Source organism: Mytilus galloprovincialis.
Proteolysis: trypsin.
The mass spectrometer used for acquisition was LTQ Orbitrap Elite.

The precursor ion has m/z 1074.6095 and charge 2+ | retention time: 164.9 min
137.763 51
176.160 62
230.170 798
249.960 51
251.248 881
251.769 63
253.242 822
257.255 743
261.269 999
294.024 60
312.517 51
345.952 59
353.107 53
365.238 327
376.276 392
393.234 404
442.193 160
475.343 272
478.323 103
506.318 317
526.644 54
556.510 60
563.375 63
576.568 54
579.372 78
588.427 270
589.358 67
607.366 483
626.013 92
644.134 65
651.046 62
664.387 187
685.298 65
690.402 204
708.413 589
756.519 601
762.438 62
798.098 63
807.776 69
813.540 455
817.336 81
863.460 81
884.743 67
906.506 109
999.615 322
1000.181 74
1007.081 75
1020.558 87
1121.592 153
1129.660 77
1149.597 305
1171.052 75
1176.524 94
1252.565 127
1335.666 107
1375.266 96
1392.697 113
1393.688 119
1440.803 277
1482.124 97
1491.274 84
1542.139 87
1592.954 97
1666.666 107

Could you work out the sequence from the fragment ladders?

Precursor at m/z 1074.6095 and 2+, hence neutral mass 2147.204 Da.

y series, C-terminal end first, starting from the mass of water plus a proton (19.018):
y1 376.276: +357.258 = K(+229.16)
y2 475.343: +99.067 = V
y3 588.427: +113.084 = L/I
y5 756.519: +168.092 = perhaps A + P (order unknown)
y6 813.540: +57.021 = G
y7 999.615: +186.075 = W
y? 1440.803: +441.188 = a gap (residues unknown)
Beyond the last y ion, up to the whole peptide (MH+): 707.41 = a gap (residues unknown)

The b ions, taken from the N-terminus, build up from a proton (1.007):
b1 393.234: +392.227 = Y with the terminal +229.16
b2 506.318: +113.084 = L/I
b3 607.366: +101.048 = T
b4 708.413: +101.047 = T
b6 906.506: +198.093 = perhaps P + T (order unknown)
b7 1020.558: +114.052 = N
b8 1149.597: +129.039 = E
b9 1335.666: +186.069 = W
b10 1392.697: +57.031 = G

These steps get as far as (+229.16)-YLTT{198.093}NEWG{168.092}LVK(+229.16), leaving the gaps open. L = Leu or Ile.

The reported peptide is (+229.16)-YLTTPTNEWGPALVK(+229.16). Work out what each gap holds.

198.093 Da is PT, whose residues add up to 198.100.
168.092 Da is PA, whose residues add up to 168.090.
Total: 2147.203 Da calculated, 2147.204 Da from the precursor.

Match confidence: very strong
Labelled peaks: 230.170 is whole tag, 365.238 is a1, 376.276 is y1, 393.234 is b1, 442.193 is internal PTNE, 475.343 is y2, 478.323 is a2, 506.318 is b2, 579.372 is a3, 588.427 is y3, 589.358 is b3-H2O, 607.366 is b3, 685.298 is internal PTNEWG, 690.402 is b4-H2O, 708.413 is b4, 756.519 is y5, 813.540 is y6, 906.506 is b6, 999.615 is y7, 1020.558 is b7, 1149.597 is b8, 1335.666 is b9, 1392.697 is b10, 1440.803 is y11